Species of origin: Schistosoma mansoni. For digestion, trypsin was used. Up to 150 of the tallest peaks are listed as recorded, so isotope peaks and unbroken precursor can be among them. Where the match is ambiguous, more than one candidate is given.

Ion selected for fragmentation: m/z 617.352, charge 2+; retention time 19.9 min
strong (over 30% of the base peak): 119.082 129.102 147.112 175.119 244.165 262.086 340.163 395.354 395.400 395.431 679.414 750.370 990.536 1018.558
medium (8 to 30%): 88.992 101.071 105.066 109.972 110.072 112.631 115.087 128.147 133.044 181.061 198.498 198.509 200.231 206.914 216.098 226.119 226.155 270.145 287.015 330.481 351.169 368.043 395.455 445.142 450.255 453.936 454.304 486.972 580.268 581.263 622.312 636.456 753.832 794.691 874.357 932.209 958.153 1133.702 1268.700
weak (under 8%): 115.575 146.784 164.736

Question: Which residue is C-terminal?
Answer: That is lysine (K).

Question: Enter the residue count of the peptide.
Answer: The peptide has 11 residues.

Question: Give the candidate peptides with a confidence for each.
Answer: KSPQNPQPLPK
Posterior probability: 99%

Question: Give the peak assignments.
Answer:
129.10	y1-H2O
244.17	y2
990.54	b9
679.41	y6
1018.56	y9
340.16	int PQN
147.11	y1
454.30	y4
226.16	y2-H2O
101.07	immonium Q

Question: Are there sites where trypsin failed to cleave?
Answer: 1 altogether: after K1.

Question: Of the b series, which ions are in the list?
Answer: b9.

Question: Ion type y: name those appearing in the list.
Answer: y1, y2, y4, y6 and y9.

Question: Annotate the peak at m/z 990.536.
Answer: Ion b9 is the peak at m/z 990.536: the first 9 residues (KSPQNPQPL), charge 1+.